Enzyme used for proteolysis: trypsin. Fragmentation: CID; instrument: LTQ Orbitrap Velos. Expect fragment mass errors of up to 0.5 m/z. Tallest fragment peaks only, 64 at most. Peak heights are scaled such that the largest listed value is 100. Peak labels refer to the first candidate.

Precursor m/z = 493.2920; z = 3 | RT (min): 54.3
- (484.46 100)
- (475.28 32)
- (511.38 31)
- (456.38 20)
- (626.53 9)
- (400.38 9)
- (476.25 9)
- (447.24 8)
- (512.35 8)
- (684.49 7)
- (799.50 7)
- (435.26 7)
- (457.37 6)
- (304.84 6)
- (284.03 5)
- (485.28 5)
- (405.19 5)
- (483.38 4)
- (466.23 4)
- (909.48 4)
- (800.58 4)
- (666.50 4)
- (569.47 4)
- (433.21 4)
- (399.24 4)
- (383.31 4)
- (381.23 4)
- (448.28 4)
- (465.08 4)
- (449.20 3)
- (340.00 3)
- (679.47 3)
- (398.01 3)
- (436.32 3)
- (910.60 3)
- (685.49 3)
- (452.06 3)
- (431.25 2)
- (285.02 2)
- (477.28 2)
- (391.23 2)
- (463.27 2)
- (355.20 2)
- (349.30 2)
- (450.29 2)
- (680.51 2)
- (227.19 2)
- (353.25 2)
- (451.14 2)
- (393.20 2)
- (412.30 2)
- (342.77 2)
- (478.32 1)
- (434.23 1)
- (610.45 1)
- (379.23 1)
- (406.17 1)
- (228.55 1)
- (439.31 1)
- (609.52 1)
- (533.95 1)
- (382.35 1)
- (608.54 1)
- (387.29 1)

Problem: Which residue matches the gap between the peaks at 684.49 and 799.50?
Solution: Measured gap 115.01 versus residue mass 115.03: a match to aspartate (D).

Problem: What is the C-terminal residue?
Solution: Lysine (K).

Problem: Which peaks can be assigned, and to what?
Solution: 400.38 y7(2+), 456.38 y4, 457.37 y4 iso1, 475.28 y9-H2O(2+), 483.38 a5, 484.46 y9(2+), 511.38 b5, 512.35 b5 iso1, 569.47 y5, 626.53 y12(2+), 679.47 b7, 684.49 y6, 685.49 y6 iso1, 799.50 y7, 800.58 y7 iso1, 909.48 b9, 910.60 b9 iso1

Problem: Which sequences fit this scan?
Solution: ILQGVPADDIPVIK
Posterior probability: 0.99

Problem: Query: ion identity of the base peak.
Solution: The identity of the m/z 484.46 peak is y9(2+): the last 9 residues (PADDIPVIK), charge 2+.

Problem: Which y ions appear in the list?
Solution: y4, y5, y6, y7, y9 and y12.

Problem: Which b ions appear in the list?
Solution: b5, b7 and b9.

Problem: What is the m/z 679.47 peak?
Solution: At m/z 679.47 the ion is b7, which denotes the first 7 residues (ILQGVPA), charge 1+.